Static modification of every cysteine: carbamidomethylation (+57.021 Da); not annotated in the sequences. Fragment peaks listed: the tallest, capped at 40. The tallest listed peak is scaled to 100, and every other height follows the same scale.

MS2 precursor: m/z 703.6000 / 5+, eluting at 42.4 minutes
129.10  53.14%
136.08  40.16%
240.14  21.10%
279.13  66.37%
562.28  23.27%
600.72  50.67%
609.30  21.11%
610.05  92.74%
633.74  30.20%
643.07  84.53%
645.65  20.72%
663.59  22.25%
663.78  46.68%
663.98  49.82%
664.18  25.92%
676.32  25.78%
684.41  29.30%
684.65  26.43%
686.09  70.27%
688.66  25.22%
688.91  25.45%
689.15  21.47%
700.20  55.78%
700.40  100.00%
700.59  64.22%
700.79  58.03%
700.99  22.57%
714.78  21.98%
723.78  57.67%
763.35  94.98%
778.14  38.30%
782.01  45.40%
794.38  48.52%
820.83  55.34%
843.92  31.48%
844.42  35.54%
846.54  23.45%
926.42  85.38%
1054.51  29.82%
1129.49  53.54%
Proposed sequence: AELRLLRLKLKVEQHVELYQKYSNNSWR (highly likely)
Molecular formula: C159H257N47O43
Mass error: +7.6 ppm
Share of listed intensity explained: 63%
Species: Homo sapiens
Observed mass: 3512.964 Da
Order taken from the database: A1-E13, Q14-H15, N25-R28
Peaks accounted for:
- parent-NH3^5 isotope, 700.40
- y(6), 763.35
- b(15)+++, 610.05
- y(7), 926.42
- b(16)+++, 643.07
- b(17)+++, 686.09
- parent-NH3^5 2nd isotope, 700.59
- parent-NH3^5 3rd isotope, 700.79
- b(18)+++, 723.78
- parent-NH3^5, 700.20
- b(20)+++, 820.83
- y(12)++, 794.38
- b(13)++, 782.01
- imm Y, 136.08
- b(19)+++, 778.14
- y(13)++ isotope, 844.42
- y(13)++, 843.92
- y(8), 1054.51
- y(5), 676.32
- y(4), 562.28

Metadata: organism=Homo sapiens. Proteolysis: trypsin. MS/MS fragmentation: HCD.